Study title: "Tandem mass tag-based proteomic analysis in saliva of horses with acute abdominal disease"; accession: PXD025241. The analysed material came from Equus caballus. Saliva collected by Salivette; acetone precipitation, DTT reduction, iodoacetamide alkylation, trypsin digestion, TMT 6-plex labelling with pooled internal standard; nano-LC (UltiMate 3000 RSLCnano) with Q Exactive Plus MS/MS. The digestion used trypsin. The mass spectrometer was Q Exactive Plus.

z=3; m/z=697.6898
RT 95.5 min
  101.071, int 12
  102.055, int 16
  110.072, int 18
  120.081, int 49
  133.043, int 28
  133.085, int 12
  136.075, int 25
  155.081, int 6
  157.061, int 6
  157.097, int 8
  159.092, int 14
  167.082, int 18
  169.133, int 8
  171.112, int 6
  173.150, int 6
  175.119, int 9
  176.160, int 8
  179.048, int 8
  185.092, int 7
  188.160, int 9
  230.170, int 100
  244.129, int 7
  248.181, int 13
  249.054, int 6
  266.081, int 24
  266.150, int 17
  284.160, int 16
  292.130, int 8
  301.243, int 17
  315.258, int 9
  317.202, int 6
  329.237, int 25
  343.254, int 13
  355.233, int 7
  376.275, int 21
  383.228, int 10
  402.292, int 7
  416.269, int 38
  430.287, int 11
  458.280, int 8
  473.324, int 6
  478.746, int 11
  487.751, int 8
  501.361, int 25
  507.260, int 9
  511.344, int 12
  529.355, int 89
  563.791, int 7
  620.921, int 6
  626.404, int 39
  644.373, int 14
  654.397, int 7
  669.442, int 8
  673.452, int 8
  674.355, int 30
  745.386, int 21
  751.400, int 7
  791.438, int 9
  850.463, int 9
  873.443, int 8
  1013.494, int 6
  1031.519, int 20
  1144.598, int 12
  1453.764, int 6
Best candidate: [+229.1629]-VETDAQTGLPSVVLGEC[+57.0215]S (90%)
Chemical formula: C85[13C]4H148N21[15N]O33S | Mass error: +3.4 ppm | Intensity explained: 33% | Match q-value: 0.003 | Specificity: one end was not made by the enzyme
Fragment ions:
y2 +C[+57.0215]S: 266.081
b1 +[+229.1629]-V: 329.237
b2 +E: 458.280
b4 +TD: 674.355
b5 +A: 745.386
b6 +Q: 873.443
b8 +TG: 1031.519
b9 +L: 1144.598
b8-H2O: 1013.494
a1: 301.243
a2: 430.287
imm. Q: 101.071
imm. E: 102.055
imm. C(cam): 133.043
intact tag: 230.170